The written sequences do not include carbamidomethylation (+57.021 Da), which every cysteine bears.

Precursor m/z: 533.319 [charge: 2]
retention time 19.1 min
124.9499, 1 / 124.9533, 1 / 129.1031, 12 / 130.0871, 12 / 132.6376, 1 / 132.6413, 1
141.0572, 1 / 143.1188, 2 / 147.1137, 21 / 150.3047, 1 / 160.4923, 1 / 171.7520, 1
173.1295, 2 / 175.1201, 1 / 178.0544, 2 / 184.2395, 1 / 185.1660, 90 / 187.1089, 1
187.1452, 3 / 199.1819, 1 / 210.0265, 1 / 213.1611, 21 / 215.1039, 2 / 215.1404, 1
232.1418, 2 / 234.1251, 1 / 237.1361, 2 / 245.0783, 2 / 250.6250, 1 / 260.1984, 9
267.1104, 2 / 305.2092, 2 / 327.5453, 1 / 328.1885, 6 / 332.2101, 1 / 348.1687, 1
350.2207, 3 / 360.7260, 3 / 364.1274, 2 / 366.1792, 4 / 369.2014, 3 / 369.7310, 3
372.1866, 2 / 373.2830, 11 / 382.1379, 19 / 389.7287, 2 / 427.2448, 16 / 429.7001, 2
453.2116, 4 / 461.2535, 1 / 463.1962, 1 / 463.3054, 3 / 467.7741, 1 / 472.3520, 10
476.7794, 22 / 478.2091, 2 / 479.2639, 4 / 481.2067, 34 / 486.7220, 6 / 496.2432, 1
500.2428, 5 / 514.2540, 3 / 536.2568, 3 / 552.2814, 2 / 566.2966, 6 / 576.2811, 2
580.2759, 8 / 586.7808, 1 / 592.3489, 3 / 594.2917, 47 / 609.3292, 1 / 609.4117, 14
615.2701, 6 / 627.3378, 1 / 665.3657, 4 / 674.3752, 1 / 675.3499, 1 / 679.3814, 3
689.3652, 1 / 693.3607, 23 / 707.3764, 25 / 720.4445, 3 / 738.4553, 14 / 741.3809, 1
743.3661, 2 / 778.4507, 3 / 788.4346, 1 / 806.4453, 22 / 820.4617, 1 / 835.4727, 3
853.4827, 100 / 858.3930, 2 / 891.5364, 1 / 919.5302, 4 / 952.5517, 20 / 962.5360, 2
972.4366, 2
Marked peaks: y1-H2O (129.1031); y1-NH3 (130.0871); y1 (147.1137); a2 (185.1660); int. VD-CO (187.1089); b2 (213.1611); int. VD (215.1039); int. HV (237.1361); int. DE (245.0783); y2 (260.1984); int. EH (267.1104); y5(2+) (305.2092); b3 (328.1885); int. EHV-H2O (348.1687); int. HVL (350.2207); y6-H2O(2+) (360.7260); int. DEH-H2O (364.1274); int. EHV (366.1792); y6(2+) (369.7310); y3 (373.2830); int. DEH (382.1379); y7(2+) (427.2448); int. HVLI (463.3054); y8-H2O(2+) (467.7741); y4 (472.3520); y8(2+) (476.7794); int. EHVL (479.2639); int. VDEH (481.2067); a5 (566.2966); b5-H2O (576.2811); b5 (594.2917); y5 (609.4117); a6 (665.3657); b6-H2O (675.3499); b6 (693.3607); y6-H2O (720.4445); y6 (738.4553); a7 (778.4507); b7-H2O (788.4346); b7 (806.4453); y7-H2O (835.4727); y7 (853.4827); a8 (891.5364); b8 (919.5302); y8 (952.5517)
Suggested sequence: LVDEHVLIK (high, 99%)
Intensity explained: 82%; Backbone bonds with an ion: 8 of 8; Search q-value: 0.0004; Protein match: Hemerythrin HHE cation binding domain protein (KsCSTR_40340, Q1Q7N9); Position in protein: 96-104; Measured neutral mass: 1064.623 Da; Residues whose order the peaks leave open: none

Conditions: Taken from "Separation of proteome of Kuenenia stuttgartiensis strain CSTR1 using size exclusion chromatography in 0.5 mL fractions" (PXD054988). Sample: Candidatus Kuenenia stuttgartensis. Sample details: run type: fraction series; strain: CSTR1; material: cell extract; extract: size exclusion fraction F18 (0.5 mL); fraction: F18. Proteolytic enzyme: trypsin. Instrument used: Orbitrap Fusion. Fragmentation used: HCD.